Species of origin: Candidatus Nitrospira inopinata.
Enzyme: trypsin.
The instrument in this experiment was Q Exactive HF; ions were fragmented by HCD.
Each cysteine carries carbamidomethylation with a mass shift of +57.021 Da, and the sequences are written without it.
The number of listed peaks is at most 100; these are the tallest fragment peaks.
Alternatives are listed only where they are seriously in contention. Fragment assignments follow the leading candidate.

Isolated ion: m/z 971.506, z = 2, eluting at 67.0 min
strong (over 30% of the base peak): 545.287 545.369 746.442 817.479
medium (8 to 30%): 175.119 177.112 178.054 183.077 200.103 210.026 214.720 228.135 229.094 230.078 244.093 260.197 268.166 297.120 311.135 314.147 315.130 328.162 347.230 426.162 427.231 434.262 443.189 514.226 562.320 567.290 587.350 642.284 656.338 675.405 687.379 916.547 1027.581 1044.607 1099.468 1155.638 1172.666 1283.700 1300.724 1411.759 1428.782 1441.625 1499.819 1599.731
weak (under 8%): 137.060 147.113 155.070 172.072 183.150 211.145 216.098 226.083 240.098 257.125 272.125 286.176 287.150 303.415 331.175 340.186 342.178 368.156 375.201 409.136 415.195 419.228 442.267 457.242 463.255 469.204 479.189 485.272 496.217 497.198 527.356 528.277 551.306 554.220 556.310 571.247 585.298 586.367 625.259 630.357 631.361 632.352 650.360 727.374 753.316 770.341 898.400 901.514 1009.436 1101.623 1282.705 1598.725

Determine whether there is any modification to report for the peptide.
No reportable modification.

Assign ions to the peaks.
147.113 = y1 +K; 260.197 = y2 +L; 347.230 = y3 +S; 434.262 = y4 +S; 562.320 = y5 +Q; 675.405 = y6 +L; 746.442 = y7 +A; 817.479 = y8 +A; 916.547 = y9 +V; 1044.607 = y10 +Q; 1172.666 = y11 +Q; 1300.724 = y12 +Q; 1428.782 = y13 +Q; 1499.819 = y14 +A; 200.103 = b2 +AQ; 314.147 = b3 +N; 443.189 = b4 +E; 514.226 = b5 +A; 642.284 = b6 +Q; 770.341 = b7 +Q; 898.400 = b8 +Q; 1027.581 = y10-NH3; 1155.638 = y11-NH3; 1282.705 = y12-H2O; 1283.700 = y12-NH3; 1411.759 = y13-NH3; 183.077 = b2-NH3; 297.120 = b3-NH3; 426.162 = b4-NH3; 496.217 = b5-H2O; 497.198 = b5-NH3; 625.259 = b6-NH3; 753.316 = b7-NH3; 1009.436 = b9-NH3; 415.195 = a4; 216.098 = internal QS; 226.083 = internal NE-H2O; 228.135 = internal QV; 244.093 = internal NE; 257.125 = internal QQ; 315.130 = internal NEA; 328.162 = internal AQQ; 427.231 = internal QQVA

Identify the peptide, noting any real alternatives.
  AQNEAQQQQVAALQSSLK, 99%

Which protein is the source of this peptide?
Outer membrane protein OprM (oprM, A0A0S4KS28), residues 388 to 405.

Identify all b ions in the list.
b2, b3, b4, b5, b6, b7 and b8.

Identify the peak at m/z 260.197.
The signal at m/z 260.197 corresponds to y2, namely the last 2 residues (LK), charge 1+.

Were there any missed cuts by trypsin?
Missed cleavages: none.